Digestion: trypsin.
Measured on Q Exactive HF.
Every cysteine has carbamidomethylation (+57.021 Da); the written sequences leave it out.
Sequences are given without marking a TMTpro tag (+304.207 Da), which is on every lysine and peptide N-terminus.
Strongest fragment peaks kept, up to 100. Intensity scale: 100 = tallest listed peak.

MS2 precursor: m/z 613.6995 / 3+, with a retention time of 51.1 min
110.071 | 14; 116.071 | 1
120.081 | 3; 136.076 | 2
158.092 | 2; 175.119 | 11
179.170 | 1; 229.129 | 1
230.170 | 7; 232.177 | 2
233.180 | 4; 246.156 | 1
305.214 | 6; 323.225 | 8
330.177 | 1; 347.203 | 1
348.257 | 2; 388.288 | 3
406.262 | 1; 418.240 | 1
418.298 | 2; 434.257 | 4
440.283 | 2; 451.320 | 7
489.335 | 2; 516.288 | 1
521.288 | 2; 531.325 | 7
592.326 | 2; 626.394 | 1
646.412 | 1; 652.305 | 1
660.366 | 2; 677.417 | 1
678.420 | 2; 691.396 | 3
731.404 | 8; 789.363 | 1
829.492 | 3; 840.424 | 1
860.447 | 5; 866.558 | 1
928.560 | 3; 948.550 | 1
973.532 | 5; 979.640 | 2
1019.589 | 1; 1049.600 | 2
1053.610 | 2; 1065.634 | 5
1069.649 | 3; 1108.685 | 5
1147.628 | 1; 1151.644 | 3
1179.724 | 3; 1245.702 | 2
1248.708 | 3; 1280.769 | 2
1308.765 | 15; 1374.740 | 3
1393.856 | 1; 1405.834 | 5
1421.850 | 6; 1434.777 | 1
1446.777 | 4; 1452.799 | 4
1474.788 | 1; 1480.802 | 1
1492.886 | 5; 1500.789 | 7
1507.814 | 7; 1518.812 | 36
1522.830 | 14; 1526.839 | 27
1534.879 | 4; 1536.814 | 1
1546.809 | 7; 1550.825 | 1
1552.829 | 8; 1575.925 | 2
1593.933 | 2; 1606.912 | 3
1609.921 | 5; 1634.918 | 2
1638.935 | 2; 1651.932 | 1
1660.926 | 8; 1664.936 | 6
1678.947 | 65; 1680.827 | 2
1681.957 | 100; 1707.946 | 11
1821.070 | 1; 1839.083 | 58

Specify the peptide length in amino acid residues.
11 residues.

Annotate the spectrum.
y1 +R (175.119) | y2 +A (246.156) | y3 +T (347.203) | y4 +A (418.240) | y5 +L (531.325) | y6 +E (660.366) | y7 +A (731.404) | y8 +E (860.447) | y9 +L (973.532) | y10 +K (1405.834) | b1 +E (434.257) | b2 +K (866.558) | b3 +L (979.640) | b4 +E (1108.685) | b5 +A (1179.724) | b6 +E (1308.765) | b7 +L (1421.850) | b8 +A (1492.886) | b9 +T (1593.933) | y1-NH3 (158.092) | y2-NH3 (229.129) | y3-NH3 (330.177) | b9-H2O (1575.925) | a1 (406.262) | a6 (1280.769) | a7 (1393.856) | parent (1839.083) | intact tag (305.214)

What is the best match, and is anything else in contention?
- EKLEAELATAR (99%)

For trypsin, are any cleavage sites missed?
The missed-cleavage count is 1, with no cut after K2.

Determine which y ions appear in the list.
y1, y2, y3, y4, y5, y6, y7, y8, y9 and y10.

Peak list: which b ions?
b1, b2, b3, b4, b5, b6, b7, b8 and b9.

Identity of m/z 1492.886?
mz=1492.886; ion=b8; description=the first 8 residues (EKLEAELA), charge 1+